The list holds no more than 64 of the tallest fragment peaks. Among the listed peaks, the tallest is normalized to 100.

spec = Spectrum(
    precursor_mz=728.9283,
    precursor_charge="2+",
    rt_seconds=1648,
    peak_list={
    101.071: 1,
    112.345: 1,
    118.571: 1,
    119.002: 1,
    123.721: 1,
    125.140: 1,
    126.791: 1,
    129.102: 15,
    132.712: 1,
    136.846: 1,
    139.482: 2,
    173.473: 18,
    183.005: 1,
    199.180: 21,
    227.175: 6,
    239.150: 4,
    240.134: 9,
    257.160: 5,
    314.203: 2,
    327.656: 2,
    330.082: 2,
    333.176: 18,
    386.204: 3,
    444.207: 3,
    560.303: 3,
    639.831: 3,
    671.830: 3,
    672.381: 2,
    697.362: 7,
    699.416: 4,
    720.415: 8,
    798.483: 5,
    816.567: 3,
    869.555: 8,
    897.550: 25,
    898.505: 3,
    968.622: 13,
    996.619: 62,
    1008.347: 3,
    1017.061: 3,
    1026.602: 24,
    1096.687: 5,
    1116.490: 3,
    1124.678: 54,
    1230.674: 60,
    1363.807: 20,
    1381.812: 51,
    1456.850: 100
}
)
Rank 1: IISTQRVVVQKEG
Confidence in the match: 99%
Mods: none
Precursor error: +0.8 ppm
Matched intensity: 81%
Bond coverage: 9 of 12
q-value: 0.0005
Species: Homo sapiens
Measured neutral mass: 1455.842 Da
Peak annotations:
101.071: imm Q
199.180: a2
227.175: b2
257.160: internal-QK
314.203: b3
333.176: y3
386.204: internal-QKE
444.207: y4-NH3
560.303: y5
672.381: y12++
699.416: b6
720.415: precursor-NH3++
798.483: b7
869.555: a8
897.550: b8
968.622: a9
996.619: b9
1096.687: a10
1124.678: b10
1230.674: y11
1363.807: b12-H2O
1381.812: b12
1456.850: precursor

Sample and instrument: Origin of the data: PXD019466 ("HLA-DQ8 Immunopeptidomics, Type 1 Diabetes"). The material is from Homo sapiens. Peptides presented by HLA-DQ8 were immunopurified from one EBV-transformed B lymphoblastoid cell line to identify linear, spliced and modified peptides. The design is a single sample split into HPLC fractions, with no comparison between conditions. Cells lysed, HLA-DQ purified with anti-DQ antibody (SPV-L3), peptides eluted with acetic acid, RP-HPLC fractionated, concatenated fractions analysed by nanoLC on Orbitrap Fusion, data-dependent acquisition. The sample: material: B lymphoblastoid cells (EBV-transformed), HLA-DQ8 immunopurified peptides; extract: anti-HLA-DQ immunoaffinity, acid elution. No protease step here; the peptides were measured undigested. Measurements were performed with Orbitrap Fusion as the instrument.